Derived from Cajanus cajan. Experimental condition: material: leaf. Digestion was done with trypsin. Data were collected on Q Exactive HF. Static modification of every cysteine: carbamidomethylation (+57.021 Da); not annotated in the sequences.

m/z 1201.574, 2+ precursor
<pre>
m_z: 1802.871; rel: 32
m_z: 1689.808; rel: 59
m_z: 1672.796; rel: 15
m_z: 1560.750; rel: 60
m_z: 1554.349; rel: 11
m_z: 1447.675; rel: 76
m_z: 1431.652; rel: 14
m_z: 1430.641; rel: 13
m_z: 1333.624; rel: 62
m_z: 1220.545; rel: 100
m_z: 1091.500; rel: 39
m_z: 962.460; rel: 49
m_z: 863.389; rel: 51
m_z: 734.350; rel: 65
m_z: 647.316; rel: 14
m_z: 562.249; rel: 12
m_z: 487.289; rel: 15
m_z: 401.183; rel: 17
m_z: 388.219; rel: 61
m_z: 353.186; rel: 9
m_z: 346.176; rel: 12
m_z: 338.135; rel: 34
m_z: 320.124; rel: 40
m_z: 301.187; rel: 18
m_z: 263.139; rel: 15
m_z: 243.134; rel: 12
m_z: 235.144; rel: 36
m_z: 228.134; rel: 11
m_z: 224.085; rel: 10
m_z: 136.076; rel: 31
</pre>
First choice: VYSSYLELNLEEVESCVSGPK
P(correct): 99%
Next best: nothing close
Calculated monoisotopic mass: 2401.1359 Da
Share of listed intensity explained: 93%
Cleavages seen: 15 of 20
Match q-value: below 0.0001
From protein: Aconitate hydratase (KK1_012930, A0A151THX2)
Location: 358-378
Protein's organism: Cajanus cajan
Order not fixed by the main ion series: V1-Y2, S3-Y5, G19-K21
Peak assignments: 136.076 is imm Y, 228.134 is internal LN, 235.144 is a_2, 243.134 is internal LE, 263.139 is b_2, 301.187 is y_3, 320.124 is internal YSS-H2O, 338.135 is internal YSS, 388.219 is y_4, 487.289 is y_5, 647.316 is y_6, 734.350 is y_7, 863.389 is y_8, 962.460 is y_9, 1091.500 is y_10, 1220.545 is y_11, 1333.624 is y_12, 1430.641 is y_13-NH3, 1431.652 is y_13-NH3 M+1, 1447.675 is y_13, 1560.750 is y_14, 1672.796 is y_15-NH3, 1689.808 is y_15, 1802.871 is y_16